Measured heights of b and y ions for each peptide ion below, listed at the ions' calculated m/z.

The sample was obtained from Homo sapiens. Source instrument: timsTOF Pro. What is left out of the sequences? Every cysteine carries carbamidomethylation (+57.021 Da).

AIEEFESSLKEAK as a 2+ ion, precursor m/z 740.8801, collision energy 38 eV
#1 443.214(100) b4
#2 1167.589(76) y10
#3 675.404(64) y6
#4 762.436(64) y7
#5 1038.547(62) y9
#6 891.478(58) y8
#7 314.171(48) b3
#8 475.287(48) y4
#9 588.372(46) y5
#10 1263.610(41) b11
#11 347.193(39) y3
#12 1296.632(35) y11
#13 719.325(30) b6

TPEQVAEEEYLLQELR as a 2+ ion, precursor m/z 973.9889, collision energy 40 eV
#1 658.388(100) y5
#2 884.400(98) b8
#3 417.246(97) y3
#4 934.536(96) y7
#5 1013.442(83) b9
#6 328.150(76) b3
#7 456.209(73) b4
#8 1321.663(72) y10
#9 626.314(69) b6
#10 555.277(68) b5
#11 771.472(65) y6
#12 1392.701(48) y11
#13 1176.505(46) b10
#14 1192.621(43) y9
#15 1063.578(42) y8
#16 545.304(41) y4
#17 755.357(39) b7

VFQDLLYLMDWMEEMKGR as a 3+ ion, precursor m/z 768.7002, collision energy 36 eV
#1 656.778(100) y10^2+
#2 375.203(96) b3
#3 591.258(96) y9^2+
#4 533.744(94) y8^2+
#5 794.852(89) y12^2+
#6 713.320(86) y11^2+
#7 1103.012(86) y17^2+
#8 749.361(83) y6
#9 965.449(79) y15^2+
#10 1029.478(68) y16^2+
#11 247.144(64) b2
#12 1066.481(61) y8
#13 880.402(59) y7
#14 491.276(57) y4
#15 1312.548(54) y10
#16 907.936(50) y14^2+
#17 360.235(48) y3
#18 620.318(46) y5
#19 1425.632(41) y11
#20 992.545(40) b8
#21 490.230(36) b4
#22 1181.508(22) y9

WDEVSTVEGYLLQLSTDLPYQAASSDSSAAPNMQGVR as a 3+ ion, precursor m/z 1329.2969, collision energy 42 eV
#1 968.945(100) y19^2+
#2 1319.601(97) y13
#3 1177.040(66) y23^2+
#4 801.404(57) y7
#5 1354.153(54) y26^2+
#6 817.373(52) b7
#7 946.415(52) b8
#8 1083.000(48) y21^2+
#9 617.257(37) b5
#10 872.441(36) y8
#11 431.156(24) b3
#12 1520.727(21) b13

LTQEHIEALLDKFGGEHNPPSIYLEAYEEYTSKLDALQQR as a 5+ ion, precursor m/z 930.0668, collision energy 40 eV
#1 872.431(100) y14^2+
#2 661.857(76) y11^2+
#3 1214.119(67) b22^2+
#4 1035.547(59) b9
#5 971.563(56) y8
#6 1159.643(56) y10
#7 1110.545(53) y18^2+
#8 472.240(38) b4

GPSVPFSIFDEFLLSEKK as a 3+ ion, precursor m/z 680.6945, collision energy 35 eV
#1 850.451(100) y14^2+
#2 604.366(91) y5
#3 717.451(81) y6
#4 728.390(80) y12^2+
#5 341.182(79) b4
#6 491.282(68) y4
#7 275.208(51) y2
#8 1047.515(36) b10
#9 1255.657(34) y10
#10 864.519(33) y7
#11 1368.741(32) y11
#12 1108.589(29) y9

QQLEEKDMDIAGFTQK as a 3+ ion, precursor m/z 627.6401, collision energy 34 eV
#1 580.309(100) y5
#2 879.457(61) y8
#3 1002.456(56) b8
#4 764.430(49) y7
#5 376.219(38) y3
#6 651.346(32) y6
#7 628.294(24) b5
#8 1125.525(19) y10
#9 1253.620(7) y11

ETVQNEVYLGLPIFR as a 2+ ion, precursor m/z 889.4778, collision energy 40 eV
#1 1133.547(100) b10
#2 322.187(97) y2
#3 1076.526(92) b9
#4 330.166(68) b3
#5 702.430(67) y6
#6 800.378(66) b7
#7 645.408(65) y5
#8 978.577(62) y8
#9 701.310(59) b6
#10 532.324(51) y4
#11 815.514(43) y7
#12 1077.646(42) y9
#13 1320.731(9) y11

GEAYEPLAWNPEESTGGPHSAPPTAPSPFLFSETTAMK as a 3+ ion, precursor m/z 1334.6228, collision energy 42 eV
#1 550.214(100) b5
#2 1017.468(56) b9
#3 349.190(41) y3
#4 1323.131(41) y26^2+
#5 1131.510(34) b10
#6 760.351(14) b7
#7 551.286(13) y5

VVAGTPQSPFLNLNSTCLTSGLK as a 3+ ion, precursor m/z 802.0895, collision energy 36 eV
#1 428.250(100) b5
#2 1193.620(80) y11
#3 505.298(69) y5
#4 740.394(40) b8
#5 1097.599(34) b11
#6 1211.642(25) b12
#7 1080.535(22) y10
#8 653.362(10) b7
#9 966.492(10) y9

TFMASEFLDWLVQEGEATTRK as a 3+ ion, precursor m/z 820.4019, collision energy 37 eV
#1 961.486(100) y16^2+
#2 1118.580(89) y10
#3 380.164(74) b3
#4 1005.002(67) y17^2+
#5 1106.041(62) y19^2+
#6 823.431(54) y14^2+
#7 705.389(52) y6
#8 896.965(49) y15^2+
#9 616.336(46) y11^2+
#10 249.123(43) b2
#11 576.346(40) y5
#12 1040.521(37) y18^2+
#13 891.453(35) y8
#14 1019.512(31) y9
#15 1228.534(30) b10
#16 709.375(24) y12^2+
#17 762.410(23) y7
#18 1179.575(6) y20^2+

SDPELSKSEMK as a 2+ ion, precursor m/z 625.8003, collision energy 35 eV
#1 542.246(100) b5
#2 757.373(98) b7
#3 429.162(87) b4
#4 622.323(75) y5
#5 278.153(66) y2
#6 951.482(65) y8
#7 709.355(61) y6
#8 494.228(58) y4
#9 1048.534(47) y9
#10 822.439(40) y7